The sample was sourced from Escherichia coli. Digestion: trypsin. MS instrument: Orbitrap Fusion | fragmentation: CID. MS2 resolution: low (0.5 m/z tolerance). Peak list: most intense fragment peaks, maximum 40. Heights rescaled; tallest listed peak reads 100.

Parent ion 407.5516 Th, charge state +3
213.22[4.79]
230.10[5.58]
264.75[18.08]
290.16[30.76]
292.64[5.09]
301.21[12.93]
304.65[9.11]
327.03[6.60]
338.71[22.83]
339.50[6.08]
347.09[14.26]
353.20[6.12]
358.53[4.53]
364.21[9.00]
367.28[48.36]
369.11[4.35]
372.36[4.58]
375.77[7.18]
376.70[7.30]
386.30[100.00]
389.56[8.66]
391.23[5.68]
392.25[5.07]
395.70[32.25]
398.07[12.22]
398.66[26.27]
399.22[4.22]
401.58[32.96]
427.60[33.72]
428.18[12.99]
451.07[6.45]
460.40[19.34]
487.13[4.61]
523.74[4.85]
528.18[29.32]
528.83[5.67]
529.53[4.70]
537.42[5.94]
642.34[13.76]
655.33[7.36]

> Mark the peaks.
y4 = 528.18 | y4++ = 264.75 | y5 +N = 642.34 | y7++ +PD = 427.60 | b1 +[TMT6plex]-H = 367.28 | b3++ +PD = 290.16 | b4++ +N = 347.09 | b5++ +P = 395.70 | b7++ +QQ = 523.74 | prec-H2O+++ = 401.58

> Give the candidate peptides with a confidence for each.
{"[TMT6plex]-HPDNPQQR": 0.95}

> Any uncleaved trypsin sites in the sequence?
No, none.

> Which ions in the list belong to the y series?
y4, y5 and y7.

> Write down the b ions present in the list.
b1, b3, b4, b5 and b7.